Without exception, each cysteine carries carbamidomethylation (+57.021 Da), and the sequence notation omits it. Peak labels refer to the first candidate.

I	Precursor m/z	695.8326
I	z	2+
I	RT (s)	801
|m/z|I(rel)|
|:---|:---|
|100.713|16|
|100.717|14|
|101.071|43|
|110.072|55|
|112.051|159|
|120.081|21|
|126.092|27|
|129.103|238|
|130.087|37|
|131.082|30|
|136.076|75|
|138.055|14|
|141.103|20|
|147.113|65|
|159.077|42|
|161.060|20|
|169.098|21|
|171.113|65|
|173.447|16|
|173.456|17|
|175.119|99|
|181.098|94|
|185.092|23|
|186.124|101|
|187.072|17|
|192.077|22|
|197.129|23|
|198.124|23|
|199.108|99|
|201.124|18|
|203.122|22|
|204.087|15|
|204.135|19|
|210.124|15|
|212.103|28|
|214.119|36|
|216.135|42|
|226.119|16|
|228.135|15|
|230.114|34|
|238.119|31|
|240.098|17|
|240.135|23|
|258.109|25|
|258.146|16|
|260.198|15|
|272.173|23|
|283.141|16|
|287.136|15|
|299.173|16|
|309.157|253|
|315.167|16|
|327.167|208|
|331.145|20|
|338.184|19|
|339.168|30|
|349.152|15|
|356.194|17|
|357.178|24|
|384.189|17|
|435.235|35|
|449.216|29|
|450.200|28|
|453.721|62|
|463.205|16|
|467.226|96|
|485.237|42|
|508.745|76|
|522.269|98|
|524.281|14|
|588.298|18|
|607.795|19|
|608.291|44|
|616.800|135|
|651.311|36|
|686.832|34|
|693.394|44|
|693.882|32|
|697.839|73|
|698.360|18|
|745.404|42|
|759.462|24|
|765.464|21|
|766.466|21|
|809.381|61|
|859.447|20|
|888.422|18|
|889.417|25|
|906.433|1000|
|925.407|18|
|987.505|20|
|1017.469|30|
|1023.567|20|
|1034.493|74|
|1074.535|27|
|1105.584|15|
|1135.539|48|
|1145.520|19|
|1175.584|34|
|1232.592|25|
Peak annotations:
175.119: y1
338.184: y2
435.235: y3
522.269: y4
651.311: y5
809.381: y7
906.433: y8
453.721: y8^2+
1034.493: y9
1135.539: y10
1232.592: y11
616.800: y11^2+
159.077: b2
357.178: b4
485.237: b5
888.422: y8-H2O
1017.469: y9-NH3
508.745: y9-H2O^2+
607.795: y11-H2O^2+
608.291: y11-NH3^2+
238.119: b3-H2O
339.168: b4-H2O
467.226: b5-H2O
131.082: a2
228.135: a3
686.832: p-H2O^2+
171.113: int. TP-CO
181.098: int. TP-H2O
185.092: int. SP
198.124: int. QP-CO
199.108: int. TP
212.103: int. TQ-H2O
226.119: int. QP
230.114: int. TQ
283.141: int. QPG
309.157: int. PTQ-H2O
327.167: int. PTQ
384.189: int. TQPG
101.071: immonium Q
136.076: immonium Y
Shortlist:
- GTPTQPGTESPYR	high
Modifications: none
Molecular formula: C59H91N17O22
Calculated monoisotopic mass: 1389.6525 Da
Precursor error: -1.3 ppm
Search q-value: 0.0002

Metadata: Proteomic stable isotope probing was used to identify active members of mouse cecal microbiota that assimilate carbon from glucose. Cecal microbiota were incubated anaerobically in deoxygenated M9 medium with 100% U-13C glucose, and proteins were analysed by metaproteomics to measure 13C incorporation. Experimental condition: organism: mouse cecal microbiota; treatment: 100% U-13C glucose labelling; medium: deoxygenated M9 medium with 0.3 g/L sodium thioglycolate; setting: anaerobic incubation. Enzyme: trypsin. The measurements used Orbitrap Fusion Lumos as the mass spectrometer and HCD for fragmentation.